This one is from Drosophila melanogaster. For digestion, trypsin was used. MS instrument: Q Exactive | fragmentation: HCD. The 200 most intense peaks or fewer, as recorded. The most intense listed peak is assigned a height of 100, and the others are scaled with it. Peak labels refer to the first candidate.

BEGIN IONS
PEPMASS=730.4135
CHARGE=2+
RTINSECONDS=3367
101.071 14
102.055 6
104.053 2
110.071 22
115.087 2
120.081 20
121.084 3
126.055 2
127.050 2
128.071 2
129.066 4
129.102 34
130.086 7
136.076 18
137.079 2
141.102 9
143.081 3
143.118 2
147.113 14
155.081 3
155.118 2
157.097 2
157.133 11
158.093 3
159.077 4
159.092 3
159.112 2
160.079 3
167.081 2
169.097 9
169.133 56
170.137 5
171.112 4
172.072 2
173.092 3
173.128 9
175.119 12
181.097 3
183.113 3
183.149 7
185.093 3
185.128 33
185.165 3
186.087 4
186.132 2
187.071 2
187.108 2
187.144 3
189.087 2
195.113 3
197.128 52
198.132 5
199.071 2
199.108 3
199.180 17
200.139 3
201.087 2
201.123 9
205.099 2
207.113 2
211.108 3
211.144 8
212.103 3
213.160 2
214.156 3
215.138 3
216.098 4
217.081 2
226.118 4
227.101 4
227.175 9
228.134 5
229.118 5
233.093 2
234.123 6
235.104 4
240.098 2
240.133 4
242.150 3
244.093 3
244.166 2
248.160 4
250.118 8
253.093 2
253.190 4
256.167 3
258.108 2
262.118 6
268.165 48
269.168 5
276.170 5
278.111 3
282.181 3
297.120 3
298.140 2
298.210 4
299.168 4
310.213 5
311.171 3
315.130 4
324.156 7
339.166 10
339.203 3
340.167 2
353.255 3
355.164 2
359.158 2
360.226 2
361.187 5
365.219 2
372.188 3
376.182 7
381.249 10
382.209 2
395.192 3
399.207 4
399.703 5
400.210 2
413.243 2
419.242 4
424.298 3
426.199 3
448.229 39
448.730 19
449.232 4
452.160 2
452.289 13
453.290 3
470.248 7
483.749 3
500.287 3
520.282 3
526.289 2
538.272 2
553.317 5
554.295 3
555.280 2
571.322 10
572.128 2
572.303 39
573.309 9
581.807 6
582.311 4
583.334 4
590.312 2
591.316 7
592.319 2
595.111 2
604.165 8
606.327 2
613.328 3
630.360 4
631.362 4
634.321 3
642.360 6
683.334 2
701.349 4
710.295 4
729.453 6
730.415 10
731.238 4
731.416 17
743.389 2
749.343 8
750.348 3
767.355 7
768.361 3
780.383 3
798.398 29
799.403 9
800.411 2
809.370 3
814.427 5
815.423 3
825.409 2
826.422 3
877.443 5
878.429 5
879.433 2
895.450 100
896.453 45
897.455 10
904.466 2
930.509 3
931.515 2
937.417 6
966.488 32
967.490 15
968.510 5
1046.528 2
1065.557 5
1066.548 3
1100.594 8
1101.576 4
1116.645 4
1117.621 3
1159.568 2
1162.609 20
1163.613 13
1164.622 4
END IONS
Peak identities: immonium E = 102.055, y1-H2O = 129.102, y1-NH3 = 130.086, y1 = 147.113, a2 = 157.133, b2 = 185.128, b2 iso1 = 186.132, int PVA = 268.165, int PVA iso1 = 269.168, int AIP = 282.181, b3 = 298.210, int IPV = 310.213, int PVN = 311.171, int PPE = 324.156, y3-NH3 = 359.158, int PVAP = 365.219, y3 = 376.182, int AIPV = 381.249, int APPE = 395.192, y7++ = 399.703, int PVND = 426.199, y8++ = 448.229, y8++ iso1 = 448.730, y8++ iso2 = 449.232, y9++ = 483.749, y5-H2O = 554.295, y5-NH3 = 555.280, y5 = 572.303, y5 iso1 = 573.309, y11++ = 581.807, y11++ iso1 = 582.311, int PVAPPE = 591.316, int PVAPPE iso1 = 592.319, int PPEPVN = 634.321, y6-H2O = 683.334, y6 = 701.349, parent++ = 730.415, y7-H2O = 780.383, y7 = 798.398, y7 iso1 = 799.403, y7 iso2 = 800.411, y8-H2O = 877.443, y8-NH3 = 878.429, y8-NH3 iso1 = 879.433, y8 = 895.450, y8 iso1 = 896.453, y8 iso2 = 897.455, y9 = 966.488, y9 iso1 = 967.490, y10 = 1065.557, y11 = 1162.609, y11 iso1 = 1163.613, y11 iso2 = 1164.622
Assignment: LAIPVAPPEPVNDK
Conf.: 99%
Modifications: none | Elemental formula: C67H110N16O20 | Calculated mass: 1458.8082 Da | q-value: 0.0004 | Protein match: GH13542p (vap, Q8IR23) | Order not shown by the fragments: L1-A2, P10-V11, N12-D13